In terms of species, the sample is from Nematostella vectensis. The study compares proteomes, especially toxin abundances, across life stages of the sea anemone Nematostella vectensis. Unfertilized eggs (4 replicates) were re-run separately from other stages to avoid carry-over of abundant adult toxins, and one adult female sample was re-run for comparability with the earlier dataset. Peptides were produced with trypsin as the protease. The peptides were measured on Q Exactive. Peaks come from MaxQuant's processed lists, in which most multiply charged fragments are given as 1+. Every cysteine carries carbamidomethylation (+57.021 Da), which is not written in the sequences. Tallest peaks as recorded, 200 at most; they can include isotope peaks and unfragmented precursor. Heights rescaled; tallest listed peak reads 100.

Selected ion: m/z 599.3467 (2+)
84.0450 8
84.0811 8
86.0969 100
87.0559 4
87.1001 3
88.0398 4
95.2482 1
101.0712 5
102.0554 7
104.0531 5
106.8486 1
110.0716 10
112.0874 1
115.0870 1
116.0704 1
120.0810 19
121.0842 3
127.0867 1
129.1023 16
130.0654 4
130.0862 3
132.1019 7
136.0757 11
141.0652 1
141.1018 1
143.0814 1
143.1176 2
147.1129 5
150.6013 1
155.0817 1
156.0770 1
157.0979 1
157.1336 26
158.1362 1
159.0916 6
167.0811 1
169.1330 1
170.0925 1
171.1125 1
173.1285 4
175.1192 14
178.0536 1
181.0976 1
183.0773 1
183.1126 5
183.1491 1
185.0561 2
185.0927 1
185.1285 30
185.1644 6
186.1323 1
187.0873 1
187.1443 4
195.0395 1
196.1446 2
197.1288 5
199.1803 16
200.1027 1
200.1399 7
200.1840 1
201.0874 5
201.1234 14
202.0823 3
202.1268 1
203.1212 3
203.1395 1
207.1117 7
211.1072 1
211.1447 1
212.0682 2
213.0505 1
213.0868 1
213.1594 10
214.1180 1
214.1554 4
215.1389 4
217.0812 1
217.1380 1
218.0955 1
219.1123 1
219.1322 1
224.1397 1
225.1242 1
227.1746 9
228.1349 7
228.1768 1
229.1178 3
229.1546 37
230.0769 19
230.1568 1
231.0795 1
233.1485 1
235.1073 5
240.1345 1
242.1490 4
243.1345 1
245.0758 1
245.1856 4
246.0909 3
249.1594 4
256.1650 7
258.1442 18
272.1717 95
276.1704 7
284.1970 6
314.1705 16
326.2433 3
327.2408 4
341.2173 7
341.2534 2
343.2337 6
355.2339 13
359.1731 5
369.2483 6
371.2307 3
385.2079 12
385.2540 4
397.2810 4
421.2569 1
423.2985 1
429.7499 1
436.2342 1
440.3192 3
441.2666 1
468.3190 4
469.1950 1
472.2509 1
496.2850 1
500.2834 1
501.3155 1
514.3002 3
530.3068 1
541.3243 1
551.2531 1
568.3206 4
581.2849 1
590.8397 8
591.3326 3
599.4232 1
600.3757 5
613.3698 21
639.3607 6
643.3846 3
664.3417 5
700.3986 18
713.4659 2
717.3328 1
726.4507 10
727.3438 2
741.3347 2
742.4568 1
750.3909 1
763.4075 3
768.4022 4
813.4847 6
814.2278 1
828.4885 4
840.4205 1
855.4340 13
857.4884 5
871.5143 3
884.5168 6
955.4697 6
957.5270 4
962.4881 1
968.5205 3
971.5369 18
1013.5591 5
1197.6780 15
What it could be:
  ALEAISLLDPR - 99%
Modifications: none
Mass error: +2.0 ppm
Backbone bonds with an ion: 8 of 10
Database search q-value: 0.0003
Annotated peaks: immonium L/I at 86.0969, y2 at 272.1717, b2 at 185.1285, a2 at 157.1336, y5 at 613.3698, y6 at 700.3986, b3 at 314.1705, prec at 1197.6780, y1 at 175.1192, b4 at 385.2079, immonium E-H2O at 84.0450, immonium E at 102.0554, y7 at 813.4847, y8 at 884.5168, y9 at 1013.5591, immonium D at 88.0398, immonium L/I M+1 at 87.1001, y4 at 500.2834, a2 M+1 at 158.1362, b2 M+1 at 186.1323, immonium R-NH3 at 112.0874